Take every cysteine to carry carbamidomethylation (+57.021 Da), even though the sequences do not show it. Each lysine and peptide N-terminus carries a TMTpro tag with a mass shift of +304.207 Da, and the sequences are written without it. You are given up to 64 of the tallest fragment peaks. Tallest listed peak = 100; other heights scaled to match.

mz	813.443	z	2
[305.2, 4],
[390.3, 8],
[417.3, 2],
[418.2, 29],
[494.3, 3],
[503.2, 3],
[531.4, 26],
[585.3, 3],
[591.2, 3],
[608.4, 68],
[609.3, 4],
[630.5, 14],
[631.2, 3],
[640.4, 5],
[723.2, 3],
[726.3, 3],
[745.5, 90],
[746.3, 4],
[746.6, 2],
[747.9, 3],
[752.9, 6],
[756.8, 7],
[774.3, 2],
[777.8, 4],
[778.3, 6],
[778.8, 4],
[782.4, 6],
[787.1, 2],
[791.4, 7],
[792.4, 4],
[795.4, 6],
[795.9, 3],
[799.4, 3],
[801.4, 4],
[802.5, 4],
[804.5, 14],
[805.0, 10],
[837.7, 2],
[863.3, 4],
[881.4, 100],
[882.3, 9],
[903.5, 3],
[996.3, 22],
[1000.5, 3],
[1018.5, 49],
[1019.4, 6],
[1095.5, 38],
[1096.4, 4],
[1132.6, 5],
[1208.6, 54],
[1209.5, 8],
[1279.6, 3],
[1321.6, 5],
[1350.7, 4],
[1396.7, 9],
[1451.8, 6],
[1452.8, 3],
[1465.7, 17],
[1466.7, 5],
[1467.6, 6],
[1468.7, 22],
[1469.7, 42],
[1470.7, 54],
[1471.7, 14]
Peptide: LIVDGTDNFATR
Est. probability: 99%
Modified residues: only the fixed ones
Molecular formula: C65[13C]7H117N17[15N]2O23
Calculated mass: 1624.8745 Da
Intensity explained: 67%
Cleavages seen: 11 of 11
Neutral mass: 1624.871 Da
Specificity: one end was not made by the enzyme
Order not fixed by the main ion series: none
Explained peaks:
a(1) 390.3
b(1) 418.2
y(4) 494.3
b(2) 531.4
y(5) 608.4
y(5) iso1 609.3
b(3) 630.5
y(6) 723.2
b(4) 745.5
b(4) iso1 746.3
b(5) 802.5
prec-H2O++ 804.5
y(8) 881.4
y(8) iso1 882.3
b(6) 903.5
y(9) 996.3
b(7)-H2O 1000.5
b(7) 1018.5
b(7) iso1 1019.4
y(10) 1095.5
y(10) iso1 1096.4
b(8) 1132.6
y(11) 1208.6
y(11) iso1 1209.5
b(9) 1279.6
b(10) 1350.7
b(11) 1451.8
b(11) iso1 1452.8

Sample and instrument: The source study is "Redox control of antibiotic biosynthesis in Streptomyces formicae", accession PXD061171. The biological material was derived from Streptomyces formicae. Experimental condition: material: whole-cell biomass; medium: SFM agar; time: 5 days growth. The digest was prepared with trypsin. Spectra were recorded on Orbitrap Eclipse using CID fragmentation. The fragment scans are low resolution (about ±0.5 m/z).